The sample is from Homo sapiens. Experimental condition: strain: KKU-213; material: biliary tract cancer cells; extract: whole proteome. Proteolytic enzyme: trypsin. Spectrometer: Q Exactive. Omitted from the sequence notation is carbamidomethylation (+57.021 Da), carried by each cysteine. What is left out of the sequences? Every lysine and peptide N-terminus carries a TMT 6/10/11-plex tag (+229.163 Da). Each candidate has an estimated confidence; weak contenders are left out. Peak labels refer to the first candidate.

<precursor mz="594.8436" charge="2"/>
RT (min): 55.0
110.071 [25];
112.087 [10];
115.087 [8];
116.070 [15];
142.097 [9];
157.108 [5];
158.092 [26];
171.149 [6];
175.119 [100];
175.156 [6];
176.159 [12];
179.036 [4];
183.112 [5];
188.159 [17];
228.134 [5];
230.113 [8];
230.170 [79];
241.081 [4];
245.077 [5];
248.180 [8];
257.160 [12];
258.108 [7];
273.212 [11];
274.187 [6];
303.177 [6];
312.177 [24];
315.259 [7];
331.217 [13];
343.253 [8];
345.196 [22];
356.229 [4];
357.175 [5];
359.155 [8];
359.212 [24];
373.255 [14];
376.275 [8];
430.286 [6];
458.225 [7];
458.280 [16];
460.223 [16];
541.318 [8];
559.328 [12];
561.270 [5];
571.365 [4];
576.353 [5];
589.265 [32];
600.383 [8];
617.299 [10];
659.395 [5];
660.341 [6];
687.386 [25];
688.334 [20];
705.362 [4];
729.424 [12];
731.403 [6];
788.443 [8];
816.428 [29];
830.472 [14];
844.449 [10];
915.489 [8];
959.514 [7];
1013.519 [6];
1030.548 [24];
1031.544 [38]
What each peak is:
112.087 → R-NH3 immonium
157.108 → y1-H2O
158.092 → y1-NH3
175.119 → y1
230.170 → cleaved tag
257.160 → y2-NH3
274.187 → y2
331.217 → a1
356.229 → y3-NH3
357.175 → QEV internal
359.155 → TQE internal
359.212 → b1
373.255 → y3
430.286 → a2
458.225 → VTQE internal
458.280 → b2
541.318 → b3-H2O
559.328 → b3
659.395 → a4
687.386 → b4
731.403 → y6
816.428 → b5
830.472 → y7
915.489 → b6
Rank 1: EVTQEVVR (high)
Modified residues: only the fixed ones
Monoisotopic mass: 1187.6713 Da
Explained intensity: 50%
Cleavages seen: 7 of 7
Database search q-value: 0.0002
Measured neutral mass: 1187.673 Da
Residues whose order the peaks leave open: none